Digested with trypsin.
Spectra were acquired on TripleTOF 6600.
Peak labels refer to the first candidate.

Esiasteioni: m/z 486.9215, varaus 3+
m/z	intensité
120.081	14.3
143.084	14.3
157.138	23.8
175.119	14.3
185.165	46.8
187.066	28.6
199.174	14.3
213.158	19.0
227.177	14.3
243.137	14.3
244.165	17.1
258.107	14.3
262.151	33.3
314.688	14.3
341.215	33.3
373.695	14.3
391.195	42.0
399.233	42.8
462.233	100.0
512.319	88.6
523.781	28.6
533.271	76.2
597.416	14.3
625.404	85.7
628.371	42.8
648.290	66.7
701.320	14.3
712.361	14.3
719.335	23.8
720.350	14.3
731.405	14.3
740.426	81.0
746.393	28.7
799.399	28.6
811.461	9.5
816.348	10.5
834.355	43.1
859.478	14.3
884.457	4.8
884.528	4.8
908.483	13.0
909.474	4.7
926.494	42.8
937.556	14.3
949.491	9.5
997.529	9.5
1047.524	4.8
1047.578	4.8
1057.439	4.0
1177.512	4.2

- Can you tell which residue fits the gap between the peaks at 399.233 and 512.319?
  The spacing comes out at 113.086. That corresponds to leucine or isoleucine (L/I), residue mass 113.084.

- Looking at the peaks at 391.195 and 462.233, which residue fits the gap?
  The spacing comes out at 71.038. That corresponds to alanine (A), residue mass 71.037.

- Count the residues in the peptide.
  Number of residues: 13.

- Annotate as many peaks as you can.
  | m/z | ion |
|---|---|
| 175.119 | y1 +R |
| 262.151 | y2 +S |
| 391.195 | y3 +E |
| 462.233 | y4 +A |
| 533.271 | y5 +A |
| 648.290 | y6 +D |
| 719.335 | y7 +A |
| 834.355 | y8 +D |
| 399.233 | b3 +RLE |
| 512.319 | b4 +L |
| 625.404 | b5 +I |
| 740.426 | b6 +D |
| 811.461 | b7 +A |
| 926.494 | b8 +D |
| 997.529 | b9 +A |
| 701.320 | y7-H2O |
| 816.348 | y8-H2O |
| 908.483 | b8-H2O |
| 909.474 | b8-NH3 |
| 227.177 | int. LI |
| 258.107 | int. ADA |

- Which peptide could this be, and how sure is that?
  RLELIDADAAESR
Confidence: very strong